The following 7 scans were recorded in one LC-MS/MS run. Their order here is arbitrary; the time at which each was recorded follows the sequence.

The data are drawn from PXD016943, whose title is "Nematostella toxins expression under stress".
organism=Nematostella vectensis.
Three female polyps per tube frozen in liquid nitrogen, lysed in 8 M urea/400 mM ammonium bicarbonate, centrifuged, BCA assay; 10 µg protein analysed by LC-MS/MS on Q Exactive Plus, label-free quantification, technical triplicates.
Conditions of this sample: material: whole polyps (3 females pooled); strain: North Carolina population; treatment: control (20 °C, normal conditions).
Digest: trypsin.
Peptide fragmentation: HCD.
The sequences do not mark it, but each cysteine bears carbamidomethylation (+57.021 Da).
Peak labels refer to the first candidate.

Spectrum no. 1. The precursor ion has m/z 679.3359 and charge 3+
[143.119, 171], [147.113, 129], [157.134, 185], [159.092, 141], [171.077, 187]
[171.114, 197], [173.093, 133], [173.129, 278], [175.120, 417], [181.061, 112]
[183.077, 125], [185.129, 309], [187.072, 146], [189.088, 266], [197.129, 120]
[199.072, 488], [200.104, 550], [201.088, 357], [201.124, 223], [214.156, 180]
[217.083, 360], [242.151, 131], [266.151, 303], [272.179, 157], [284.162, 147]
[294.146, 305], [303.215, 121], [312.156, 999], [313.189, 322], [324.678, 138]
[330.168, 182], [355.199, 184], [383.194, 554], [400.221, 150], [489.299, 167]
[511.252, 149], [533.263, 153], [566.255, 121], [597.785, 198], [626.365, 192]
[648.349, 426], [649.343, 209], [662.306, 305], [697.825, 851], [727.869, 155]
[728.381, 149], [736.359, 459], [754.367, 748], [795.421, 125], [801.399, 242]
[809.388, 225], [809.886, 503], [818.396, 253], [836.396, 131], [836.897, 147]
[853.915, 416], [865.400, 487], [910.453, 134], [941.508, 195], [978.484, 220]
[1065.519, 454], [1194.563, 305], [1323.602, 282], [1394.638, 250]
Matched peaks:
| m/z | ion |
|---|---|
| 175.120 | y(1) |
| 303.215 | y(2) |
| 489.299 | y(3) |
| 736.359 | y(5) |
| 865.400 | y(6) |
| 978.484 | y(7) |
| 1065.519 | y(8) |
| 533.263 | y(8)(2+) |
| 1194.563 | y(9) |
| 597.785 | y(9)(2+) |
| 1323.602 | y(10) |
| 662.306 | y(10)(2+) |
| 1394.638 | y(11) |
| 697.825 | y(11)(2+) |
| 754.367 | y(12)(2+) |
| 818.396 | y(13)(2+) |
| 853.915 | y(14)(2+) |
| 910.453 | y(15)(2+) |
| 217.083 | b(2) |
| 330.168 | b(3) |
| 809.388 | y(13)-H2O(2+) |
| 809.886 | y(13)-NH3(2+) |
| 199.072 | b(2)-H2O |
| 312.156 | b(3)-H2O |
| 383.194 | b(4)-H2O |
| 511.252 | b(5)-H2O |
| 189.088 | a(2) |
| 157.134 | internal LA-CO |
| 173.093 | internal AE-CO |
| 173.129 | internal SL-CO |
| 183.077 | internal AE-H2O |
| 185.129 | internal LA |
| 200.104 | internal AQ |
| 201.088 | internal AE |
| 201.124 | internal SL |
| 214.156 | internal QL-CO |
| 242.151 | internal QL |
| 313.189 | internal LAQ |
| 400.221 | internal SLAQ |
| 159.092 | imm. W |
Candidate: ESLAQLAEESLESCWKR [0.99]
RT (min): 123.3

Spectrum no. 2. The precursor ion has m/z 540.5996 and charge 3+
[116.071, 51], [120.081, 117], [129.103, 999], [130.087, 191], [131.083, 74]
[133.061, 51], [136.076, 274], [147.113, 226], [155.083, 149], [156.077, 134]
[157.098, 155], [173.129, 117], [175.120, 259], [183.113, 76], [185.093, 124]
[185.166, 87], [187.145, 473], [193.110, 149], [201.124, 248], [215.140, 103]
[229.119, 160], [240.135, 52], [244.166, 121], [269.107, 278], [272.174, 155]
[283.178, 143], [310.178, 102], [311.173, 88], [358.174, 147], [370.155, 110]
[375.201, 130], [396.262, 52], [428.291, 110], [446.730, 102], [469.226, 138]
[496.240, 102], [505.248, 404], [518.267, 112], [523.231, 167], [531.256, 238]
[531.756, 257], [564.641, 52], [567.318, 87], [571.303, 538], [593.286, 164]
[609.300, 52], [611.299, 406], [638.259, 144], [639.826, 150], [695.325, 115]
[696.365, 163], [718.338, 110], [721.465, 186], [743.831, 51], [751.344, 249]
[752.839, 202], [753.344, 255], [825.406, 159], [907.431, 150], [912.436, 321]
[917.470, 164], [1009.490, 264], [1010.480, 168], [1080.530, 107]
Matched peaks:
| m/z | ion |
|---|---|
| 147.113 | y(1) |
| 310.178 | y(2) |
| 567.318 | y(4) |
| 696.365 | y(5) |
| 825.406 | y(6) |
| 912.436 | y(7) |
| 1009.490 | y(8) |
| 505.248 | y(8)(2+) |
| 1080.530 | y(9) |
| 269.107 | b(2) |
| 370.155 | b(3) |
| 469.226 | b(4) |
| 611.299 | b(6) |
| 129.103 | y(1)-H2O |
| 130.087 | y(1)-NH3 |
| 496.240 | y(8)-H2O(2+) |
| 531.756 | y(9)-H2O(2+) |
| 593.286 | b(6)-H2O |
| 240.135 | internal AAP |
| 136.076 | imm. Y |
Candidate: HMTVAAPSEEEKYK [0.99]
RT (min): 38.7

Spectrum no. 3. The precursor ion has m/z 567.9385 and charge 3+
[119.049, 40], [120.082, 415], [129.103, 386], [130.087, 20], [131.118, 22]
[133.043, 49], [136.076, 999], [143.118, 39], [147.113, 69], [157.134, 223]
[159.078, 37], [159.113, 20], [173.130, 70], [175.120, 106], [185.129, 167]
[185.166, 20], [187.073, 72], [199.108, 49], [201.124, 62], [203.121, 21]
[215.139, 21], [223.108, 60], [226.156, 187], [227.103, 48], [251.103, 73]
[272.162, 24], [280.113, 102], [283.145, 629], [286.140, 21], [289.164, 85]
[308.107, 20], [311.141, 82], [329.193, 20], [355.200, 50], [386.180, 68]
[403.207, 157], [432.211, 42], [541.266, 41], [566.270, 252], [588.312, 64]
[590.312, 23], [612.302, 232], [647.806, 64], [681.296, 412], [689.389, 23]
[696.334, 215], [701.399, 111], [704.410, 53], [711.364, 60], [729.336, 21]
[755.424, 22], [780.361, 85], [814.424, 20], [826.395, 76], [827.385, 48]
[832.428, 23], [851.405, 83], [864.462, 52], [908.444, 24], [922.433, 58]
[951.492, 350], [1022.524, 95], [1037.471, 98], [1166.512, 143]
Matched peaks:
| m/z | ion |
|---|---|
| 175.120 | y(1) |
| 289.164 | y(3) |
| 403.207 | y(4) |
| 566.270 | y(5) |
| 681.296 | y(6) |
| 780.361 | y(7) |
| 1037.471 | y(10) |
| 1166.512 | y(11) |
| 647.806 | y(12)(2+) |
| 696.334 | y(13)(2+) |
| 311.141 | b(2) |
| 851.405 | b(7) |
| 922.433 | b(8) |
| 386.180 | y(4)-NH3 |
| 283.145 | a(2) |
| 159.078 | internal EG-CO |
| 187.073 | internal EG |
| 226.156 | internal PK |
| 286.140 | internal AVD |
| 355.200 | internal PKE |
| 541.266 | internal PKEGE |
| 612.302 | internal PKEGEA |
| 120.082 | imm. F |
| 136.076 | imm. Y |
Candidate: YFPKEGEAVDYNGGR [0.99]
RT (min): 46.3

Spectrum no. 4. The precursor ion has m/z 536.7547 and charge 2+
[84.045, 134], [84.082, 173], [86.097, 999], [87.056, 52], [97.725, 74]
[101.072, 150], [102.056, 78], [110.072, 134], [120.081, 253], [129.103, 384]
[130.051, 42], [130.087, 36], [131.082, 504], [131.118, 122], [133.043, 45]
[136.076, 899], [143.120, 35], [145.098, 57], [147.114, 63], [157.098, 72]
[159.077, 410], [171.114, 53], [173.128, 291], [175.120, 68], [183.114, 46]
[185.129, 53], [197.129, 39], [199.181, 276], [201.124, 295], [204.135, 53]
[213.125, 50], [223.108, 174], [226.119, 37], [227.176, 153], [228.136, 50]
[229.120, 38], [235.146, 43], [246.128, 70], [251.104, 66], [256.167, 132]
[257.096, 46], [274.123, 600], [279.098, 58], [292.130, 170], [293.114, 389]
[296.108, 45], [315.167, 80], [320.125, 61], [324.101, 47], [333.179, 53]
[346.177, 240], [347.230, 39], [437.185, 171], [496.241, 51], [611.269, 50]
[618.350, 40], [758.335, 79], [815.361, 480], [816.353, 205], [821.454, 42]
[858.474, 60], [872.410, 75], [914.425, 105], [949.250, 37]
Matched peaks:
| m/z | ion |
|---|---|
| 147.114 | y(1) |
| 204.135 | y(2) |
| 333.179 | y(3) |
| 496.241 | y(4) |
| 611.269 | y(5) |
| 758.335 | y(6) |
| 815.361 | y(7) |
| 914.425 | y(8) |
| 159.077 | b(2) |
| 315.167 | b(4) |
| 129.103 | y(1)-H2O |
| 130.087 | y(1)-NH3 |
| 131.082 | a(2) |
| 228.136 | internal AVG |
| 320.125 | internal GFD |
| 84.045 | imm. E-H2O |
| 84.082 | imm. K-NH3 |
| 102.056 | imm. E |
| 120.081 | imm. F |
| 136.076 | imm. Y |
Candidate: SAVGFDYEGK [0.99]
RT (min): 58.1

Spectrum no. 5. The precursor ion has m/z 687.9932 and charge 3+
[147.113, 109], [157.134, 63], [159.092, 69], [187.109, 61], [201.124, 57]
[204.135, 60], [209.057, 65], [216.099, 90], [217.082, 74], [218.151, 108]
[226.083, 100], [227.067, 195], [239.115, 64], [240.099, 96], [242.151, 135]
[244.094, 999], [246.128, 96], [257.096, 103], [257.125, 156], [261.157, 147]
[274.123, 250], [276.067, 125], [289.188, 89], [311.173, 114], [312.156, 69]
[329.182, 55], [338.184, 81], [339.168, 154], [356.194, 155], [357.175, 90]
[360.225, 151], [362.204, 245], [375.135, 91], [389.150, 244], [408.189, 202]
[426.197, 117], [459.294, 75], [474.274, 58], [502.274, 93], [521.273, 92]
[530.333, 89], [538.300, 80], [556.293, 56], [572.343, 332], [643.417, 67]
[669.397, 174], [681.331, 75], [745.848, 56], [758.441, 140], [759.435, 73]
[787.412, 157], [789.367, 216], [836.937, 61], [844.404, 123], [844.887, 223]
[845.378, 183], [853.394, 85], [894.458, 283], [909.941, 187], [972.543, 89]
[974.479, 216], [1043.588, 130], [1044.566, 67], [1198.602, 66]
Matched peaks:
| m/z | ion |
|---|---|
| 147.113 | y(1) |
| 204.135 | y(2) |
| 261.157 | y(3) |
| 362.204 | y(4) |
| 572.343 | y(6) |
| 681.331 | y(12)(2+) |
| 745.848 | y(13)(2+) |
| 789.367 | y(14)(2+) |
| 853.394 | y(15)(2+) |
| 909.941 | y(16)(2+) |
| 244.094 | b(2) |
| 357.175 | b(3) |
| 187.109 | y(2)-NH3 |
| 844.887 | y(15)-NH3(2+) |
| 226.083 | b(2)-H2O |
| 227.067 | b(2)-NH3 |
| 339.168 | b(3)-H2O |
| 216.099 | a(2) |
| 329.182 | a(3) |
| 217.082 | internal SE |
| 242.151 | internal QI |
| 159.092 | imm. W |
Candidate: DQIQSEYSHESWPITGGK [0.99]
Likely co-fragmented peptide: ICDVSEADKADVDIAVAAAK, charge 3, m/z 687.68; its peaks: y(2) 218.151, b(2) 274.123, y(3) 289.188, y(4) 360.225, b(3) 389.150, y(5) 459.294, y(6) 530.333, y(7) 643.417, y(8) 758.441, y(10) 972.543
RT (min): 83.2

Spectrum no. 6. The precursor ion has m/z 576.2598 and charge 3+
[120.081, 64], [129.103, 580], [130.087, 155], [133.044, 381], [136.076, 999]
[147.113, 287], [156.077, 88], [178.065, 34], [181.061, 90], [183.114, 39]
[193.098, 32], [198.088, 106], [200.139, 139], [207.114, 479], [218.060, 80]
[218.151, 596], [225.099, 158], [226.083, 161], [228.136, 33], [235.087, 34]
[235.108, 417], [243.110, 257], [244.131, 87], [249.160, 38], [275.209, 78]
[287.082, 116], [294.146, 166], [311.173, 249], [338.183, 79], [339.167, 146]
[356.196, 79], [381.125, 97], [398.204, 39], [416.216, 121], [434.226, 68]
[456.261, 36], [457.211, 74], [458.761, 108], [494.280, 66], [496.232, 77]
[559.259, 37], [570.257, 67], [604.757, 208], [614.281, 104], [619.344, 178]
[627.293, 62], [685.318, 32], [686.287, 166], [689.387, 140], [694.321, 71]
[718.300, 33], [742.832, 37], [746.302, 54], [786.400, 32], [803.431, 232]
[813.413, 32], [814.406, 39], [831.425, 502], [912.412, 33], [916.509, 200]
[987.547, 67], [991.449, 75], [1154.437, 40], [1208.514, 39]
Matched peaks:
| m/z | ion |
|---|---|
| 147.113 | y(1) |
| 218.151 | y(2) |
| 434.226 | y(4) |
| 619.344 | y(6) |
| 831.425 | y(8) |
| 416.216 | y(8)(2+) |
| 991.449 | y(9) |
| 496.232 | y(9)(2+) |
| 1208.514 | y(11) |
| 604.757 | y(11)(2+) |
| 686.287 | y(12)(2+) |
| 742.832 | y(13)(2+) |
| 243.110 | b(2) |
| 356.196 | b(3) |
| 129.103 | y(1)-H2O |
| 130.087 | y(1)-NH3 |
| 200.139 | y(2)-H2O |
| 813.413 | y(8)-H2O |
| 814.406 | y(8)-NH3 |
| 225.099 | b(2)-H2O |
| 226.083 | b(2)-NH3 |
| 338.183 | b(3)-H2O |
| 339.167 | b(3)-NH3 |
| 559.259 | b(5)-NH3 |
| 718.300 | b(6)-H2O |
| 746.302 | b(13)-H2O(2+) |
| 570.257 | p-H2O(3+) |
| 218.060 | internal GC |
| 228.136 | internal NI |
| 381.125 | internal YGC |
| 398.204 | internal PDGK |
| 614.281 | internal PDGKTD |
| 133.044 | imm. C(cam) |
| 136.076 | imm. Y |
Candidate: QNIYGCCPDGKTDAK [0.99]
RT (min): 38.2

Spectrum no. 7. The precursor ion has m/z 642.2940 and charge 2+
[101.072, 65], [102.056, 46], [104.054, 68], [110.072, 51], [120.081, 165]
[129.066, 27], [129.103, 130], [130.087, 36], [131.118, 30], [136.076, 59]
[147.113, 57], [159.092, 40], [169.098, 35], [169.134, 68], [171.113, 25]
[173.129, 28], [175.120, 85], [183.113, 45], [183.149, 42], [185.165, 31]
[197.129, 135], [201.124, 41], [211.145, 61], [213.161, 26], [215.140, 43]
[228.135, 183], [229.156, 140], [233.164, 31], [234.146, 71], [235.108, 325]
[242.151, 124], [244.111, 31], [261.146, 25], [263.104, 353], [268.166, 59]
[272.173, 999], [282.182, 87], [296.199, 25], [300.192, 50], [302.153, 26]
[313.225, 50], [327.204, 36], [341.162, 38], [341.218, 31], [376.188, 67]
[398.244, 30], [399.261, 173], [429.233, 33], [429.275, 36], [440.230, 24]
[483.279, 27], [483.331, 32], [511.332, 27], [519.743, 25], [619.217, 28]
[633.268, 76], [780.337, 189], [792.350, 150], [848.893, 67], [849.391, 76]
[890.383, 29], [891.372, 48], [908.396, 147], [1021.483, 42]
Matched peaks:
| m/z | ion |
|---|---|
| 175.120 | y(1) |
| 272.173 | y(2) |
| 633.268 | y(5) |
| 780.337 | y(6) |
| 908.396 | y(7) |
| 1021.483 | y(8) |
| 263.104 | b(2) |
| 376.188 | b(3) |
| 890.383 | y(7)-H2O |
| 891.372 | y(7)-NH3 |
| 235.108 | a(2) |
| 242.151 | internal IQ |
| 101.072 | imm. Q |
| 104.054 | imm. M |
| 120.081 | imm. F |
Candidate: DFIQFMDDPR [0.99]
RT (min): 113.5